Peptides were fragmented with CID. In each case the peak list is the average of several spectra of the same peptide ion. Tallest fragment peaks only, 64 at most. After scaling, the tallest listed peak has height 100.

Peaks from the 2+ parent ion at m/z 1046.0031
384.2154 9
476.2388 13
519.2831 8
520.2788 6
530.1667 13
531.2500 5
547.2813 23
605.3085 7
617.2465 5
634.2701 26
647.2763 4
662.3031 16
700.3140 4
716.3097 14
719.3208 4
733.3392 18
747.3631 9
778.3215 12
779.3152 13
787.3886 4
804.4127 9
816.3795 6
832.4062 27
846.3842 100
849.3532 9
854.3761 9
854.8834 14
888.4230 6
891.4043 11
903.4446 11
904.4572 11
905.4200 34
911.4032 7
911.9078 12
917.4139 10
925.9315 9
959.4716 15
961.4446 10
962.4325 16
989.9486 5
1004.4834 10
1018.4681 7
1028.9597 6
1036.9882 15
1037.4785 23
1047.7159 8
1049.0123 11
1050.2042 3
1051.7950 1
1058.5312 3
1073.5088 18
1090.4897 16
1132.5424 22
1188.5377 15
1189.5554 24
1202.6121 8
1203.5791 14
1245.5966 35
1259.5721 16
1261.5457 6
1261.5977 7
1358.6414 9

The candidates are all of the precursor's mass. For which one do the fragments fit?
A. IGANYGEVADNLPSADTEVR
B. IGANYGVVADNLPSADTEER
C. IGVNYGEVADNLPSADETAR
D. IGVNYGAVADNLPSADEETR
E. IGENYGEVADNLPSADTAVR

C, namely IGVNYGEVADNLPSADETAR. Match counts for b and y ions: 1 for A, 0 for B, 17 for C, 4 for D and 1 for E.

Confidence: 0.99
Marked peaks: 846.3842 -> y8+; 1245.5966 -> b12+; 832.4062 -> b8+; 1037.4785 -> prec-NH3++; 547.2813 -> b5+; 733.3392 -> b7+; 1073.5088 -> y10+; 1259.5721 -> y12+; 662.3031 -> y6+; 1188.5377 -> y11+; 1036.9882 -> prec-H2O++; 959.4716 -> y9+; 854.8834 -> y16++ M+1; 716.3097 -> b7-NH3+; 476.2388 -> y4+; 911.9078 -> y17++ M+1; 904.4572 -> b9+ M+1; 903.4446 -> b9+; 1358.6414 -> y13+; 804.4127 -> a8+; 384.2154 -> b4+; 854.3761 -> y16++; 519.2831 -> a5+; 1018.4681 -> b10+; 911.4032 -> y17++